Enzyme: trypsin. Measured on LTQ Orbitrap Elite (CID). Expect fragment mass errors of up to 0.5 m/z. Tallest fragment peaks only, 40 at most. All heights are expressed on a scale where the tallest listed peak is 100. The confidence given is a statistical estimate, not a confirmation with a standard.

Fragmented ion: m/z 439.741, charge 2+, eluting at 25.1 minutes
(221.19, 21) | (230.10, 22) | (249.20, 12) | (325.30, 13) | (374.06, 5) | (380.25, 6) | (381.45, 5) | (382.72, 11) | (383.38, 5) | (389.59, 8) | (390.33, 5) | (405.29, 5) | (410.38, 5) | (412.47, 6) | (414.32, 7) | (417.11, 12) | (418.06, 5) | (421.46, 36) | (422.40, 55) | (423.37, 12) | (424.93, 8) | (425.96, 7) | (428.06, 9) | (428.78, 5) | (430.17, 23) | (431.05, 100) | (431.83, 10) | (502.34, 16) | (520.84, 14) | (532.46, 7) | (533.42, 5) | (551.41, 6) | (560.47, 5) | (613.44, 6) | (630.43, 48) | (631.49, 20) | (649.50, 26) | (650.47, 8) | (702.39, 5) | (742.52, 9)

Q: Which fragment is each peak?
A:
* 502.34 = y(5)
* 630.43 = y(6)
* 249.20 = b(2)
* 613.44 = y(6)-NH3
* 417.11 = b(4)-NH3
* 221.19 = a(2)
* 431.05 = parent-H2O(2+)
* 631.49 = y(6) isotope

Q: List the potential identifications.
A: TFQGAINK - 95%

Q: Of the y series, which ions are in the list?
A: y5 and y6.

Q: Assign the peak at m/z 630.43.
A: The peak at m/z 630.43 is the ion y(6), which here means the last 6 residues (QGAINK), charge 1+.

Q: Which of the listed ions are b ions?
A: b2.